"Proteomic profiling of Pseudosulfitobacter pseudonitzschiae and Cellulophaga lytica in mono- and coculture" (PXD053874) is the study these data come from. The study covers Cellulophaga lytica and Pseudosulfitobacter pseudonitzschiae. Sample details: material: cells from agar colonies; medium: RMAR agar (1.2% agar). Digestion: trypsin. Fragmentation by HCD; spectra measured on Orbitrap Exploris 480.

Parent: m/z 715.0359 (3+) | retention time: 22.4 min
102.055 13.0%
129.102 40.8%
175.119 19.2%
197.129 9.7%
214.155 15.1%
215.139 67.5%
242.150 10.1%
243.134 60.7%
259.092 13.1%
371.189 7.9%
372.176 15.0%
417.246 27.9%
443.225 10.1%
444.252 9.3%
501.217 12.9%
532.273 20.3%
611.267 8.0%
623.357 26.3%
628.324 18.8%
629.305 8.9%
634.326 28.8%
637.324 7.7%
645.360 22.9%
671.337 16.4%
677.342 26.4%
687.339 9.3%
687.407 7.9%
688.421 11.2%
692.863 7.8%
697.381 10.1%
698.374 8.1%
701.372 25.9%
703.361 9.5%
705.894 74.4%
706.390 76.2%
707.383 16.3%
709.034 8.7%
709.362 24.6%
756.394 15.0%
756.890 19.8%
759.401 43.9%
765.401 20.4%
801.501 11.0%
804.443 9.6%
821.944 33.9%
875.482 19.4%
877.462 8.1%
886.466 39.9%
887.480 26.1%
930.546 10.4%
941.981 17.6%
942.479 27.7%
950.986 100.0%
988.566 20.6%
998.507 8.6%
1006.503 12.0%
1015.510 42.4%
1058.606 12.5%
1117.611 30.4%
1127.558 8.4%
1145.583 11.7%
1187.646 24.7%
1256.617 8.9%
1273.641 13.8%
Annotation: [(175.119, "y1"), (417.246, "y3"), (532.273, "y4"), (645.360, "y5"), (759.401, "y6"), (444.252, "y7 2+"), (1145.583, "y9"), (1273.641, "y10"), (637.324, "y10 2+"), (701.372, "y11 2+"), (765.401, "y12 2+"), (821.944, "y13 2+"), (886.466, "y14 2+"), (950.986, "y15 2+"), (634.326, "y15 3+"), (1015.510, "y16 2+"), (677.342, "y16 3+"), (243.134, "b2"), (372.176, "b3"), (501.217, "b4"), (998.507, "b8"), (1127.558, "b9"), (1256.617, "b10"), (628.324, "y5-NH3"), (756.394, "y12-H2O 2+"), (756.890, "y12-NH3 2+"), (877.462, "y14-H2O 2+"), (941.981, "y15-H2O 2+"), (942.479, "y15-NH3 2+"), (1006.503, "y16-H2O 2+"), (215.139, "a2"), (709.034, "parent-H2O 3+"), (709.362, "parent-NH3 3+"), (214.155, "LQ-CO internal"), (242.150, "LQ internal"), (259.092, "EE internal"), (102.055, "imm. E")]
Assignment: LEEELQKQEEKNLDLER
Match confidence: high, 99%
Next best: nothing close
Modifications: none
Formula: C90H151N25O35
Monoisotopic mass: 2142.0804 Da
Precursor error: +2.5 ppm
Neutral mass: 2142.086 Da
Apparently also in the isolation window: NAKELAELNTSLK, 2+, precursor 715.90. Ions: b4 443.225, y7 804.443, y8 875.482, y9 988.566, y10 1117.611